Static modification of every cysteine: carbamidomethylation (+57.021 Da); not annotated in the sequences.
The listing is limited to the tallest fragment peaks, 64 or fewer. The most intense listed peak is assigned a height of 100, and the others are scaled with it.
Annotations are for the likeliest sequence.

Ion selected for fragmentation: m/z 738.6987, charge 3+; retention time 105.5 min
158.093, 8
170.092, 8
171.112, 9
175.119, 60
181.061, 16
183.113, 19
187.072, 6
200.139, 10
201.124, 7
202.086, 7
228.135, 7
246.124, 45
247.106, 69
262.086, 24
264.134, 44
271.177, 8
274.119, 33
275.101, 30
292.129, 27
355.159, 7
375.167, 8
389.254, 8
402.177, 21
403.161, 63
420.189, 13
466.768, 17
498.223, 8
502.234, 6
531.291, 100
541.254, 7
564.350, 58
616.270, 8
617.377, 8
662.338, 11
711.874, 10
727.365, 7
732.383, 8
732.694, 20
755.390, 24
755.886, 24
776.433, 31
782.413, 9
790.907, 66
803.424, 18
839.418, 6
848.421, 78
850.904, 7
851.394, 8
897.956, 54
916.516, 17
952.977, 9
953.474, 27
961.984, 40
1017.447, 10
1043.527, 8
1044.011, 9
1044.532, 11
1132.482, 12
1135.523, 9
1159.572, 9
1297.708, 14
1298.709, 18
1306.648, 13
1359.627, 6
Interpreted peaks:
y1: 175.119
y4: 564.350
y6: 776.433
y7^2: 466.768
y8^2: 531.291
y10^2: 662.338
y11^2: 711.874
y12^2: 755.390
y13^2: 790.907
y14^2: 848.421
y15^2: 897.956
y16^2: 961.984
b2: 292.129
b3: 420.189
y1-NH3: 158.093
y2-NH3: 271.177
y9-NH3: 1159.572
y10-NH3: 1306.648
y14-H2O^2: 839.418
y16-H2O^2: 952.977
y16-NH3^2: 953.474
b2-H2O: 274.119
b2-NH3: 275.101
b3-H2O: 402.177
b3-NH3: 403.161
b4-NH3: 502.234
b5-H2O: 616.270
a2: 264.134
precursor-H2O^3: 732.694
internal-DA: 187.072
internal-QV-CO: 200.139
internal-QV: 228.135
y12^2+i: 755.886
Best hit: QYQVDASVFDERPDYLLR
Probability: 0.99
Mods: none
Molecular formula: C99H148N26O32
Bonds covered: 12 of 17
Protein: LexA repressor (lexA, Q1LLW6)
Protein positions: 114-131
Taxon: Cupriavidus metallidurans
Precursor neutral mass: 2213.074 Da
Residues whose order the peaks leave open: Q1-Y2, F9-D10, P13-D14, Y15-L17
Probably mixed in: NM[+15.9949]IGAFHQPNAVIADIDTLR/3 at m/z 738.04, with b2 262.086, b3 375.167, y3 389.254, y7 803.424, y8 916.516, y12 1297.708

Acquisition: Species: Cupriavidus metallidurans CH34. The sample: medium: Tris-buffered mineral salt medium with sodium gluconate. The proteins had been digested by trypsin. Recorded with HCD fragmentation (instrument: Orbitrap Exploris 480).